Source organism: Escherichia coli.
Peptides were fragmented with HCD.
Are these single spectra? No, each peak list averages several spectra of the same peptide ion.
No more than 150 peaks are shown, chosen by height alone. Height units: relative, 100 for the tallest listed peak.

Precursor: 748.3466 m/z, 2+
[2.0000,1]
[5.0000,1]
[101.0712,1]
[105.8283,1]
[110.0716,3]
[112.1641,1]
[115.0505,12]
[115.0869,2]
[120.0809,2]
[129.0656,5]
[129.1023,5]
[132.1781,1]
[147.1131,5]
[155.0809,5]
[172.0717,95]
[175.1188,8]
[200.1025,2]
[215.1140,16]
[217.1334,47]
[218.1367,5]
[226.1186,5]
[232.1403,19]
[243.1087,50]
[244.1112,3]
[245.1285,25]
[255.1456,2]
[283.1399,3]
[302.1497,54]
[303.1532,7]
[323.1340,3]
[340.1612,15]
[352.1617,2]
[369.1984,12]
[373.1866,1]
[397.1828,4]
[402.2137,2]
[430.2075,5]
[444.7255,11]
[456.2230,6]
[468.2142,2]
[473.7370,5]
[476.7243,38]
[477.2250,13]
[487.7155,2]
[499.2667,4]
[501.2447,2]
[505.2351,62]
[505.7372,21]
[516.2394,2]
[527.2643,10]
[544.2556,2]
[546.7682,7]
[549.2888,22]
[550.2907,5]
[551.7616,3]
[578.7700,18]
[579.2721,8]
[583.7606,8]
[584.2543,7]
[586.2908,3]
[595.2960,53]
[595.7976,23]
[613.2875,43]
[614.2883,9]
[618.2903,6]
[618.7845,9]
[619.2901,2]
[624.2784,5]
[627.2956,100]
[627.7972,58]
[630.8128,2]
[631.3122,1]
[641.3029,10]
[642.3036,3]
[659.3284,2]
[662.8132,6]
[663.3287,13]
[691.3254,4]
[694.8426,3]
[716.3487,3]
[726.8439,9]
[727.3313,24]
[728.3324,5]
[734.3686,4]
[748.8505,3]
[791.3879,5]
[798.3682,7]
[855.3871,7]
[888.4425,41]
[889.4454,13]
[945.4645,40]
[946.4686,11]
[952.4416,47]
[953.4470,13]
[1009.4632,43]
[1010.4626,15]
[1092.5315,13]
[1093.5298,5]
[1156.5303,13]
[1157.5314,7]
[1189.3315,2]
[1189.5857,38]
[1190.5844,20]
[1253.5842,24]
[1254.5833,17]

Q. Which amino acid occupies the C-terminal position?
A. Arginine, R.

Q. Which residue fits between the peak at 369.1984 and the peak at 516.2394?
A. That is a gap of 147.0410, so it matches methionine (M) with oxidation (residue mass 147.0354).

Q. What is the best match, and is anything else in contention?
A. (carb)-AGAPFGPGANPM(ox)HGR - firm

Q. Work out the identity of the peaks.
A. 175.12 [y1] | 232.14 [y2] | 369.20 [y3] | 516.24 [y4] | 613.29 [y5] | 727.33 [y6] | 798.37 [y7] | 855.39 [y8] | 952.44 [y9] | 476.72 [y9++] | 1009.46 [y10] | 505.24 [y10++] | 1156.53 [y11] | 578.77 [y11++] | 1253.58 [y12] | 627.30 [y12++] | 662.81 [y13++] | 691.33 [y14++] | 115.05 [b1] | 172.07 [b2] | 243.11 [b3] | 340.16 [b4] | 544.26 [b6] | 641.30 [b7] | 549.29 [y5-CH4SO] | 663.33 [y6-CH4SO] | 734.37 [y7-CH4SO] | 791.39 [y8-CH4SO] | 888.44 [y9-CH4SO] | 444.73 [y9-CH4SO++] | 468.21 [y9-NH3++] | 945.46 [y10-CH4SO] | 1092.53 [y11-CH4SO] | 546.77 [y11-CH4SO++] | 1189.59 [y12-CH4SO] | 595.30 [y12-CH4SO++] | 618.78 [y12-NH3++] | 630.81 [y13-CH4SO++] | 659.33 [y14-CH4SO++] | 215.11 [a3] | 716.35 [precursor-CH4SO++] | 101.07 [int. GA-CO] | 129.07 [int. GA] | 155.08 [int. GP] | 217.13 [int. PF-CO] | 226.12 [int. GAP] | 245.13 [int. PF] | 283.14 [int. ANP] | 302.15 [int. PFG] | 373.19 [int. GAPF] | 456.22 [int. PFGPG] | 527.26 [int. PFGPGA] | 584.25 [int. PGANPM(ox)] | 110.07 [imm. H] | 120.08 [imm. F] | 218.14 [int. PF-CO M+1] | 244.11 [b3 M+1] | 303.15 [int. PFG M+1] | 477.23 [y9++ M+1] | 505.74 [y10++ M+1] | 550.29 [y5-CH4SO M+1] | 579.27 [y11++ M+1] | 595.80 [y12-CH4SO++ M+1] | 614.29 [y5 M+1] | 619.29 [y12-NH3++ M+1] | 627.80 [y12++ M+1] | 631.31 [y13-CH4SO++ M+1] | 642.30 [b7 M+1] | 728.33 [y6 M+1] | 889.45 [y9-CH4SO M+1] | 946.47 [y10-CH4SO M+1] | 953.45 [y9 M+1] | 1010.46 [y10 M+1] | 1093.53 [y11-CH4SO M+1] | 1157.53 [y11 M+1] | 1190.58 [y12-CH4SO M+1] | 1254.58 [y12 M+1]